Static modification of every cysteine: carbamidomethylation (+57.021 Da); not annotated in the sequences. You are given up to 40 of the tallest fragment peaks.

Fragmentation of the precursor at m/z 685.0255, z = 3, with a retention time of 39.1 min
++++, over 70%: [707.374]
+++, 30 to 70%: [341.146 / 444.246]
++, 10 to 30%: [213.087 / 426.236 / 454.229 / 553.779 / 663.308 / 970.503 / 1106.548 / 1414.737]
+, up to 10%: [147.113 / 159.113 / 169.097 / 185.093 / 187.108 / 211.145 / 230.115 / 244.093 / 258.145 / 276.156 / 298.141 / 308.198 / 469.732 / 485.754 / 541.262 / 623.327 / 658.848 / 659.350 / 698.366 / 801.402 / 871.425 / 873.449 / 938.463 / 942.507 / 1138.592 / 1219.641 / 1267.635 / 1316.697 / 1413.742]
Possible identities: {"VSPDQLPPLPAHEEVPAEK": "very strong"}
Mods: none
Chemical formula: C92H145N23O30
Calculated mass: 2052.0528 Da
Neutral mass: 2052.055 Da
Order not shown by the fragments: V1-S2, P3-L6, P10-A11, E13-V15, P16-A17
What each peak is:
147.11: y1
159.11: a2
169.10: b2-18
185.09: internal SP
187.11: b2
211.15: internal LP
213.09: internal PD
244.09: internal DQ
258.15: y2-18
276.16: y2
298.14: internal PAE
308.20: internal LPP
341.15: internal PDQ
426.24: y4-18
444.25: y4
454.23: internal PDQL
469.73: y8^2
553.78: y10^2
658.85: y12^2
663.31: internal PAHEEV
698.37: y13-18^2
707.37: y13^2
801.40: y7
938.46: y8
1106.55: y10
1219.64: y11
1316.70: y12
1413.74: y13
1414.74: y13 isotope

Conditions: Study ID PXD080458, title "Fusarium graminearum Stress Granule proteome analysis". The sample under study is from Fusarium graminearum. Conditions of this sample: extract: stress granule-enriched fraction. Digest: trypsin. The peptides were measured on Q Exactive.